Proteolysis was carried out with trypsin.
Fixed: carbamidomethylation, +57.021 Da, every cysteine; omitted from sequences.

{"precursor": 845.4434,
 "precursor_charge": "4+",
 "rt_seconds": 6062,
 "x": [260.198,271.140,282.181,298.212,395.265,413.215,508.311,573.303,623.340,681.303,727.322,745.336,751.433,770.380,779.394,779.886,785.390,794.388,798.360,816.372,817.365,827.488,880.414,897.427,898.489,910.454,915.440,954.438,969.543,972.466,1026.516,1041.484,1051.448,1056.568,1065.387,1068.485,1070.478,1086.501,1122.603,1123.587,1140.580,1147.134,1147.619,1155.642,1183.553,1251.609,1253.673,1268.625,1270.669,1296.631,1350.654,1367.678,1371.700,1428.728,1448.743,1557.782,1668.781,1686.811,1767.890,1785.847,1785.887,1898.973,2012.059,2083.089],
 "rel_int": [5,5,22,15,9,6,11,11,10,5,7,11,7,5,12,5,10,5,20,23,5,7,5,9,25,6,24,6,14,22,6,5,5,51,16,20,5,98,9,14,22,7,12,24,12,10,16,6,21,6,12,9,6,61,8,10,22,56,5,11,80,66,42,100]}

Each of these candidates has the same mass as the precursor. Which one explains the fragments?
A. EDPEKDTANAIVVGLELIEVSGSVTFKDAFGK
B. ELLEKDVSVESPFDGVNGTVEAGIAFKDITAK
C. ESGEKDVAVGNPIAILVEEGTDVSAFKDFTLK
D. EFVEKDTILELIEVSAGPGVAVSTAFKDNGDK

C, i.e. ESGEKDVAVGNPIAILVEEGTDVSAFKDFTLK.

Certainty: probable
Fragment assignments:
260.198  y2
508.311  y4
623.340  y5
751.433  y6
898.489  y7
969.543  y8
1056.568  y9
1155.642  y10
1270.669  y11
1371.700  y12
1428.728  y13
1557.782  y14
779.394  y14++
1686.811  y15
1785.887  y16
1898.973  y17
2012.059  y18
2083.089  y19
1147.134  y21++
745.336  b7
816.372  b8
915.440  b9
972.466  b10
1086.501  b11
1183.553  b12
1296.631  b13
1367.678  b14
770.380  y14-H2O++
1668.781  y15-H2O
1767.890  y16-H2O
727.322  b7-H2O
798.360  b8-H2O
897.427  b9-H2O
954.438  b10-H2O
1068.485  b11-H2O
1350.654  b14-NH3
271.140  internal-VGN
282.181  internal-PIA
298.212  internal-IAI
395.265  internal-PIAI